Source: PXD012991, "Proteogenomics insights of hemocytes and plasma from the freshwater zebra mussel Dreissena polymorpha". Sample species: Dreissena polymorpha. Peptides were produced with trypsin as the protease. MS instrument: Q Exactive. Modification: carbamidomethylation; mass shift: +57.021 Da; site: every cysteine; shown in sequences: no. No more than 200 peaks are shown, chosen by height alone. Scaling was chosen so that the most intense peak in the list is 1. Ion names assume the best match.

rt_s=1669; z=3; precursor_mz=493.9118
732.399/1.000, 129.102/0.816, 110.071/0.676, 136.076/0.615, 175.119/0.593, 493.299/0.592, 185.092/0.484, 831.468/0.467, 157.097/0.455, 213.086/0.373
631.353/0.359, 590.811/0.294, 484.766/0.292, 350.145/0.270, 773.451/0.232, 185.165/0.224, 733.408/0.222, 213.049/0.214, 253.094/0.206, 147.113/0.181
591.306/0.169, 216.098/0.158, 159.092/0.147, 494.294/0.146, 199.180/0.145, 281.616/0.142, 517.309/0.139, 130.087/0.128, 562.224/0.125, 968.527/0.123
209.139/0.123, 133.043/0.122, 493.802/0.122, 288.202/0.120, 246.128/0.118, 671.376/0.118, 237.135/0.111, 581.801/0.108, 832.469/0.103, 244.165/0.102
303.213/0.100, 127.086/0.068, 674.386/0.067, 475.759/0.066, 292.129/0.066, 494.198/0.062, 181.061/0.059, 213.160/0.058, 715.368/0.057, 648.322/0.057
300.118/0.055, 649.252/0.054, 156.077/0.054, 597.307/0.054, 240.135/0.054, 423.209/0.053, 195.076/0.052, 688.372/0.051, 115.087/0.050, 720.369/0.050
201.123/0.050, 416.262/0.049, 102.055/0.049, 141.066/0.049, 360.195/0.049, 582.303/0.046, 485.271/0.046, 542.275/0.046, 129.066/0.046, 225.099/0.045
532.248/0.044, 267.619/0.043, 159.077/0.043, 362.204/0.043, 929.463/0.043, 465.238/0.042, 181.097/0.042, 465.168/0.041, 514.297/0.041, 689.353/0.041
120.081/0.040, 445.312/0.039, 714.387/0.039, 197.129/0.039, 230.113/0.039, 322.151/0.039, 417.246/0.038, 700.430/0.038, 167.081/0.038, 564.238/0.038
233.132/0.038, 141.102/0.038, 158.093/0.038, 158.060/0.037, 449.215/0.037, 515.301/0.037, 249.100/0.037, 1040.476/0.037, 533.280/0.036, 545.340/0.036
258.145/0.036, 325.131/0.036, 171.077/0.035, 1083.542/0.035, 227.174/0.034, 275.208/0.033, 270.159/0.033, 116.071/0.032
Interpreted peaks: {"175.119": "y1+", "288.202": "y2+", "416.262": "y3+", "517.309": "y4+", "631.353": "y5+", "732.399": "y6+", "831.468": "y7+", "968.527": "y8+", "484.766": "y8++", "1083.542": "y9+", "542.275": "y9++", "590.811": "y10++", "648.322": "y11++", "185.092": "b2+", "300.118": "b3+", "649.252": "b6+", "325.131": "b6++", "158.093": "y1-NH3+", "714.387": "y6-H2O+", "715.368": "y6-NH3+", "475.759": "y8-H2O++", "533.280": "y9-H2O++", "581.801": "y10-H2O++", "167.081": "b2-H2O+", "157.097": "a2+", "201.123": "VT internal", "209.139": "HV-CO internal", "213.086": "PD internal", "216.098": "TN internal", "225.099": "DH-CO internal", "230.113": "TQ internal", "237.135": "HV internal", "253.094": "DH internal", "350.145": "PDH internal", "449.215": "PDHV internal", "562.224": "PDPDH internal", "110.071": "imm(H)", "485.271": "y8++ isotope", "582.303": "y10-H2O++ isotope", "733.408": "y6+ isotope", "832.469": "y7+ isotope"}
Putative peptide: SPDPDHVTNTQLR
Probability correct: 0.99
Other candidates: none
PTMs: none
Monoisotopic mass: 1478.7114 Da
Precursor error: +1.5 ppm
Bonds covered: 11 of 12
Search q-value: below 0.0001
Protein's organism: Dreissena polymorpha
Residues whose order the peaks leave open: S1-P2